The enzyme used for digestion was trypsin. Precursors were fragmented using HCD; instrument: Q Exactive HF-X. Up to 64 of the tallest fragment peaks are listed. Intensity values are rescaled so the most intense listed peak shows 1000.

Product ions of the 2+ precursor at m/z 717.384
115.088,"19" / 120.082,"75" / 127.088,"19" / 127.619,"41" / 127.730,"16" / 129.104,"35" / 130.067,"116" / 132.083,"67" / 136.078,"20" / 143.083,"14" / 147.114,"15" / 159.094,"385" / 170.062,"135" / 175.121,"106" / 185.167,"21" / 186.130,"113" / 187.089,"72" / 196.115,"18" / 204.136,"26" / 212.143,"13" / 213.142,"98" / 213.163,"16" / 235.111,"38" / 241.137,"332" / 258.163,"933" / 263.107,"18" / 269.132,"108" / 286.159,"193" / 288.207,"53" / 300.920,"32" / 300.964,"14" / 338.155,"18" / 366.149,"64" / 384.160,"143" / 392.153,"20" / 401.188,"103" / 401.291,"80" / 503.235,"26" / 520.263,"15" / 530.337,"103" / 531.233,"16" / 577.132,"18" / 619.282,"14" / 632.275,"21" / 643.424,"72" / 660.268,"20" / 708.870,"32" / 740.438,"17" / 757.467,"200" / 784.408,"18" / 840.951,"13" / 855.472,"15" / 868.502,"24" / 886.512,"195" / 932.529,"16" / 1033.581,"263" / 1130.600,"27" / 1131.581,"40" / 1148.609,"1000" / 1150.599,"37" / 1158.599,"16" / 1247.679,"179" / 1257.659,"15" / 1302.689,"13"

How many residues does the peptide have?
Residues: 11.

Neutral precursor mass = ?
1432.753 Da, which is the difference m/z − 1.00728 multiplied by 2.

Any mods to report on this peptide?
None to report.

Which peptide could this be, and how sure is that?
WVDFENLELLR (prob. 99%)

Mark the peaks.
F immonium 120.082 | W immonium 159.094 | y1 175.121 | int DF-CO 235.111 | a2 258.163 | int DF 263.107 | b2 286.159 | y2 288.207 | int DFE 392.153 | b3 401.188 | y3 401.291 | y4 530.337 | y5 643.424 | parent-NH3^2 708.870 | y6-NH3 740.438 | y6 757.467 | y7-H2O 868.502 | y7 886.512 | y8 1033.581 | y9-H2O 1130.600 | y9-NH3 1131.581 | y9 1148.609 | y10 1247.679

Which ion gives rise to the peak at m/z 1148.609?
The annotation at m/z 1148.609 is y9, which stands for the last 9 residues (DFENLELLR), charge 1+.

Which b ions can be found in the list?
b2 and b3.

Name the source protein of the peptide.
Uncharacterized protein (CKN69_08970, A0A2R7ZWE7, Carnobacterium divergens), residues 81 to 91; the same sequence is also encoded elsewhere (other genes: 1).